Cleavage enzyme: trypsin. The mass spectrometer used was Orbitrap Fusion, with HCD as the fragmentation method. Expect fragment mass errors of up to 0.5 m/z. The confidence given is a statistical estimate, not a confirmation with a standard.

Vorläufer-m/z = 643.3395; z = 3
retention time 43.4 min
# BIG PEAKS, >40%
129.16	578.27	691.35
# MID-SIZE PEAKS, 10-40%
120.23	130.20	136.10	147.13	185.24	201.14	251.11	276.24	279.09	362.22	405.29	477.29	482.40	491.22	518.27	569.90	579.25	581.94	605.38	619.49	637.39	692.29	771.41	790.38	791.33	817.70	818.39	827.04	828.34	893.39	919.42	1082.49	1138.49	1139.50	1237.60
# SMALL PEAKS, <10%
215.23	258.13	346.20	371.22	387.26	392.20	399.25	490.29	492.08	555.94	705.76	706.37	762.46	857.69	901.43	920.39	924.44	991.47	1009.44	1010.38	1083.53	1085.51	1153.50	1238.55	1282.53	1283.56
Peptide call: FKEIKEAYEVLTDSQK
Estimated confidence: confident
Mods: none; Share of listed intensity explained: 72%; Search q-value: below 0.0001
Assigned peaks: 129.16 (y1-H2O), 136.10 (imm. Y), 147.13 (y1), 258.13 (b2-H2O or y2-NH3), 276.24 (b2), 346.20 (y6++), 362.22 (y3), 387.26 (b3-H2O), 405.29 (b3), 477.29 (y4), 490.29 (a4), 518.27 (b4), 569.90 (b9++), 578.27 (y5), 579.25 (y5 M+1), 619.49 (b10++), 637.39 (parent-H2O+++), 691.35 (y6), 692.29 (y6 M+1), 705.76 (y12++), 762.46 (y13++), 790.38 (y7), 791.33 (y7 M+1), 827.04 (y14++), 901.43 (y8-H2O), 919.42 (y8), 920.39 (y8 M+1), 991.47 (b8-H2O), 1009.44 (b8), 1010.38 (b8 M+1), 1082.49 (y9), 1083.53 (y9 M+1), 1138.49 (b9), 1139.50 (b9 M+1), 1153.50 (y10), 1237.60 (b10), 1238.55 (b10 M+1), 1282.53 (y11), 1283.56 (y11 M+1)